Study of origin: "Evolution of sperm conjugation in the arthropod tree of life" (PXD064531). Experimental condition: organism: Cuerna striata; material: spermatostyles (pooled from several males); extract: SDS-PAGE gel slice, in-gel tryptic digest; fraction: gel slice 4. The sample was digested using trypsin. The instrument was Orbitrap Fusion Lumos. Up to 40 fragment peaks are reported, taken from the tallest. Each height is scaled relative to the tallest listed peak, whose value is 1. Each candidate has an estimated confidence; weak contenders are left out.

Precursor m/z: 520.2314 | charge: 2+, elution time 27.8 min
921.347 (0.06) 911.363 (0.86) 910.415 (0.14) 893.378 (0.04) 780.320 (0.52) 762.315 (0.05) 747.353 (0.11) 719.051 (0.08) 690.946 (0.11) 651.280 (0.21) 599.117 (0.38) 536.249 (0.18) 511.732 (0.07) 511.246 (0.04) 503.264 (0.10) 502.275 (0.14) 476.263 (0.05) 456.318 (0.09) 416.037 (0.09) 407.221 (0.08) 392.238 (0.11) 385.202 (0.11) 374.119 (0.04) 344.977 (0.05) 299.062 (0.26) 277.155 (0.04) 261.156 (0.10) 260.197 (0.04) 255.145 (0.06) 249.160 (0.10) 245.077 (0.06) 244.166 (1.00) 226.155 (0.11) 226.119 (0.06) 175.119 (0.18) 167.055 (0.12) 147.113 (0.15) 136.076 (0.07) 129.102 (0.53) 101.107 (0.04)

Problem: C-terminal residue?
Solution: Arginine, symbol R.

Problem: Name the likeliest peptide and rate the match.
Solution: KMEDEMTR - 0.99

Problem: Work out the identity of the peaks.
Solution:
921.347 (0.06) [n/a] 911.363 (0.86) [y7] 910.415 (0.14) [n/a] 893.378 (0.04) [n/a] 780.320 (0.52) [y6] 762.315 (0.05) [y6-H2O] 747.353 (0.11) [n/a] 719.051 (0.08) [n/a] 690.946 (0.11) [n/a] 651.280 (0.21) [y5] 599.117 (0.38) [n/a] 536.249 (0.18) [y4] 511.732 (0.07) [n/a] 511.246 (0.04) [n/a] 503.264 (0.10) [n/a] 502.275 (0.14) [n/a] 476.263 (0.05) [n/a] 456.318 (0.09) [n/a] 416.037 (0.09) [n/a] 407.221 (0.08) [n/a] 392.238 (0.11) [n/a] 385.202 (0.11) [n/a] 374.119 (0.04) [int EDE] 344.977 (0.05) [n/a] 299.062 (0.26) [n/a] 277.155 (0.04) [n/a] 261.156 (0.10) [n/a] 260.197 (0.04) [n/a] 255.145 (0.06) [n/a] 249.160 (0.10) [n/a] 245.077 (0.06) [n/a] 244.166 (1.00) [n/a] 226.155 (0.11) [n/a] 226.119 (0.06) [n/a] 175.119 (0.18) [y1] 167.055 (0.12) [n/a] 147.113 (0.15) [n/a] 136.076 (0.07) [n/a] 129.102 (0.53) [n/a] 101.107 (0.04) [a1]

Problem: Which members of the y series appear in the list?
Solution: y1, y4, y5, y6 and y7.